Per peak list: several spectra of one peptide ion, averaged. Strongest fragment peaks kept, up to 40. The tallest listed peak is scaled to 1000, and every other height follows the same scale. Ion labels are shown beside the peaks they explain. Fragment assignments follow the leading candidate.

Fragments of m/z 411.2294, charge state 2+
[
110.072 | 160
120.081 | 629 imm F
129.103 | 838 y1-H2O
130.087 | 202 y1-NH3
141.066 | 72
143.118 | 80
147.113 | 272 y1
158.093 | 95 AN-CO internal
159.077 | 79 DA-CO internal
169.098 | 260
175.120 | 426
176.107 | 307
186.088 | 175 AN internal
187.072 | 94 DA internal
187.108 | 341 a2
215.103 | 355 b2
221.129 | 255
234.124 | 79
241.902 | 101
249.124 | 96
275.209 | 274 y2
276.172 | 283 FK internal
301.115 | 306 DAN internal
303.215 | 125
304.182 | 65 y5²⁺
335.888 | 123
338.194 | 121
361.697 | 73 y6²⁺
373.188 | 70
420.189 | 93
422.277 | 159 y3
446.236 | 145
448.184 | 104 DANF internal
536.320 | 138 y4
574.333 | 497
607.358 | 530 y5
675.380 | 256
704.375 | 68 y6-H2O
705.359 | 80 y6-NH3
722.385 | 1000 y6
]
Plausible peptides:
#1 VDANFKK (prob. 99%)
Calculated monoisotopic mass: 820.4443 Da; Cleavages seen: 6 of 6; Residues the ladder does not order: none

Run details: The sample derives from Escherichia coli. Dissociation method: HCD.